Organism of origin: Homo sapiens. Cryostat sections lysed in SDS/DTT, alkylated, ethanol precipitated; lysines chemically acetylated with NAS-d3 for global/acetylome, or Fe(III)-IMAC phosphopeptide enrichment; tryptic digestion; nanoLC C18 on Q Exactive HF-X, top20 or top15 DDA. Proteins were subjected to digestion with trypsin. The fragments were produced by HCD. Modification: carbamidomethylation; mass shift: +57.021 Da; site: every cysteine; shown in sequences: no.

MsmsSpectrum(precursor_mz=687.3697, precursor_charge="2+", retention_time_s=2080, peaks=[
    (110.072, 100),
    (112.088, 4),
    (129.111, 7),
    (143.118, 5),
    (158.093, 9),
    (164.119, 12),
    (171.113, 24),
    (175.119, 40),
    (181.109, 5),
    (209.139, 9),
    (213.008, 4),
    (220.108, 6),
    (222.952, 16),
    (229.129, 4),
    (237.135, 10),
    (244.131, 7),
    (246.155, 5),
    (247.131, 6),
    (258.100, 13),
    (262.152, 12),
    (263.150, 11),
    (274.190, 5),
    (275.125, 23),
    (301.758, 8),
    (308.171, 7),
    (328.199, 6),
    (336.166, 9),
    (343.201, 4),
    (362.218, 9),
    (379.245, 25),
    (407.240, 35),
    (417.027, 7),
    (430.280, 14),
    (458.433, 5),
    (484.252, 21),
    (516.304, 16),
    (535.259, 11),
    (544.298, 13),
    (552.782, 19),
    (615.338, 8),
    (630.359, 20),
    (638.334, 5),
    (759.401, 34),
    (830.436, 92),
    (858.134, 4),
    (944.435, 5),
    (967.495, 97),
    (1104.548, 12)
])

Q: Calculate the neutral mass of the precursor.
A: From (m/z − 1.00728) × 2 we get 1372.725 Da.

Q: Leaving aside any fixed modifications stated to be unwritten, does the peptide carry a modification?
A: No modification to report.

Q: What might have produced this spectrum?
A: VAVHHAEAEALAR (high)

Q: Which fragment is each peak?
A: 175.119 -> y1, 246.155 -> y2, 430.280 -> y4, 630.359 -> y6, 759.401 -> y7, 830.436 -> y8, 967.495 -> y9, 484.252 -> y9(2+), 1104.548 -> y10, 552.782 -> y10(2+), 171.113 -> b2, 407.240 -> b4, 544.298 -> b5, 615.338 -> b6, 308.171 -> b6(2+), 158.093 -> y1-17, 229.129 -> y2-17, 143.118 -> a2, 379.245 -> a4, 516.304 -> a5, 209.139 -> int VH-28, 237.135 -> int VH, 247.131 -> int HH-28, 275.125 -> int HH, 110.072 -> immonium H, 112.088 -> immonium R-17

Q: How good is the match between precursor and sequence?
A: m/z (calc) = 687.3678; error = +2.7 ppm.

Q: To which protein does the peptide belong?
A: Acyl-coenzyme A thioesterase MBLAC2 (MBLAC2, Q68D91), residues 98 to 110.